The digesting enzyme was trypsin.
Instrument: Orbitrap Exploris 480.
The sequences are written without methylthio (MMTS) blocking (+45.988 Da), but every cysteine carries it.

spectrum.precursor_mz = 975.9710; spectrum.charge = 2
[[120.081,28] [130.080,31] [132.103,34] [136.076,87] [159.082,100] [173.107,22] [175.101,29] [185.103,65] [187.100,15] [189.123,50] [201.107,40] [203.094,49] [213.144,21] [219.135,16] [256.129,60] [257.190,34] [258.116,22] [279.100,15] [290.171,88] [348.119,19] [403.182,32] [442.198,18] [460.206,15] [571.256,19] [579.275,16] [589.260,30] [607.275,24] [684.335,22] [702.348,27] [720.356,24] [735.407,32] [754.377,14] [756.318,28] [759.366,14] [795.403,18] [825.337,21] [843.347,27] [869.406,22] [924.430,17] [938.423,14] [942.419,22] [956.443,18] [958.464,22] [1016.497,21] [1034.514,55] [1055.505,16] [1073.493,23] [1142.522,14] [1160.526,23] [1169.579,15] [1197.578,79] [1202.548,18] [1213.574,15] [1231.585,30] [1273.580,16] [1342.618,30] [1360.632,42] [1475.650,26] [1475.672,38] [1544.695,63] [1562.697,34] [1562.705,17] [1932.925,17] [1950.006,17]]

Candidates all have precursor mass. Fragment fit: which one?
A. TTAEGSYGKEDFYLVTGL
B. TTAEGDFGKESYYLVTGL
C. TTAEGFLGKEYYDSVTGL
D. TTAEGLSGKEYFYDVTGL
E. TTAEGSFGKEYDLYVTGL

It is C, TTAEGFLGKEYYDSVTGL.

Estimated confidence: high
Peak assignments: 132.103 (y1+ +L), 189.123 (y2+ +G), 290.171 (y3+ +T), 1231.585 (y11+), 403.182 (b4+), 460.206 (b5+ +G), 607.275 (b6+ +F), 720.356 (b7+ +L), 1034.514 (b10+ +GKE), 1197.578 (b11+ +Y), 1360.632 (b12+ +Y), 1475.672 (b13+ +D), 1562.697 (b14+ +S), 579.275 (y10-NH3++), 1213.574 (y11-H2O+), 256.129 (b3-H2O+), 442.198 (b5-H2O+), 589.260 (b6-H2O+), 702.348 (b7-H2O+), 759.366 (b8-H2O+), 1016.497 (b10-H2O+), 1342.618 (b12-H2O+), 1544.695 (b14-H2O+), 1169.579 (a11+), 120.081 (immonium F), 136.076 (immonium Y)